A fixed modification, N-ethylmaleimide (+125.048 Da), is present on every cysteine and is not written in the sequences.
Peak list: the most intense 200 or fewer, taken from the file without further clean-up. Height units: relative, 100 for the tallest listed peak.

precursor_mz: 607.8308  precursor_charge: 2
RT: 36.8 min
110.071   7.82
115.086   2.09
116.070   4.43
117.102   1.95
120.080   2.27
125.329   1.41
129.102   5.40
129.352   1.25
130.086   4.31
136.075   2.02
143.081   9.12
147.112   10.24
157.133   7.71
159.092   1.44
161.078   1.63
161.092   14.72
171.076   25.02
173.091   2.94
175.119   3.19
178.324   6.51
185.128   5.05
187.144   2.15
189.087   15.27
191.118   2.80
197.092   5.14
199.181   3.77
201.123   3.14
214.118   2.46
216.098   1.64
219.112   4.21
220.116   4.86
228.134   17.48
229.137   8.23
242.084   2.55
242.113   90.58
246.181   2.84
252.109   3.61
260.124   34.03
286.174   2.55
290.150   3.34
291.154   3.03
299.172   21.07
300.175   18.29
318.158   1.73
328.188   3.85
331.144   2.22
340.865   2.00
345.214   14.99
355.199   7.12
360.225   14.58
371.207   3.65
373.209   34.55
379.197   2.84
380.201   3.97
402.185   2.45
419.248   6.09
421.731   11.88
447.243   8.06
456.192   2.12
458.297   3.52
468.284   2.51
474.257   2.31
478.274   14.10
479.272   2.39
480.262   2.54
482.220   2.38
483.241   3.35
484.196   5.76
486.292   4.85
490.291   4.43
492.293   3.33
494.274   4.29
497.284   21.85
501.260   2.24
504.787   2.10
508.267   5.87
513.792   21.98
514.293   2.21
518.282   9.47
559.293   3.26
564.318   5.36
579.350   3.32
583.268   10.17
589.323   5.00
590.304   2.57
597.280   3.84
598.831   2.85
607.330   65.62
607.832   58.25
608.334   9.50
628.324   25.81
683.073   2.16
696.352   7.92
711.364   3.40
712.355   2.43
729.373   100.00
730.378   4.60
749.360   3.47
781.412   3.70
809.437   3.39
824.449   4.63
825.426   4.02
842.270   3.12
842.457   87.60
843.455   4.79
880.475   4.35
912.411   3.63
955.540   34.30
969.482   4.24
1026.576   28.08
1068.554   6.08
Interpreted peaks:
mz,ion
147.112,y1 +K
246.181,y2 +V
360.225,y3 +N
497.284,y4 +H
628.324,y5 +M
729.373,y6 +T
842.457,y7 +I
421.731,y7^2
955.540,y8 +L
478.274,y8^2
1026.576,y9 +A
513.792,y9^2
564.318,y10^2 +T
189.087,b2 +ST
260.124,b3 +A
373.209,b4 +L
486.292,b5 +I
969.482,b9
1068.554,b10 +V
129.102,y1-H2O
130.086,y1-NH3
479.272,y4-H2O
711.364,y6-H2O
824.449,y7-H2O
825.426,y7-NH3
504.787,y9-H2O^2
171.076,b2-H2O
242.113,b3-H2O
355.199,b4-H2O
468.284,b5-H2O
161.092,a2
345.214,a4
458.297,a5
598.831,parent-H2O^2
607.832,parent^2
157.133,int AL-CO
173.091,int TA
185.128,int AL
214.118,int NV
252.109,int HN
286.174,int TAL
482.220,int MHNV
483.241,int ITMH
484.196,int TMHN
110.071,immonium H
514.293,y9^2 M+1
608.334,parent^2 M+1
730.378,y6 M+1
843.455,y7 M+1
Peptide call: STALITMHNVK
Probability: 0.99
Mods: none | Elemental formula: C52H91N15O16S | Monoisotopic mass: 1213.6489 Da | Bonds covered: 10 of 10 | Precursor neutral mass: 1213.647 Da | Peptide ends: one end was not made by the enzyme | Stretches of unproven order: none

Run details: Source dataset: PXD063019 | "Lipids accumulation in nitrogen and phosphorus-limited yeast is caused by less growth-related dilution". Species in the dataset: Yarrowia lipolytica and Rhodotorula toruloides. Sample conditions: strain: IFO0880; material: cells; method: label-free data-dependent acquisition, Orbitrap Fusion Lumos. Proteolytic enzyme: trypsin. Which fragmentation method? HCD.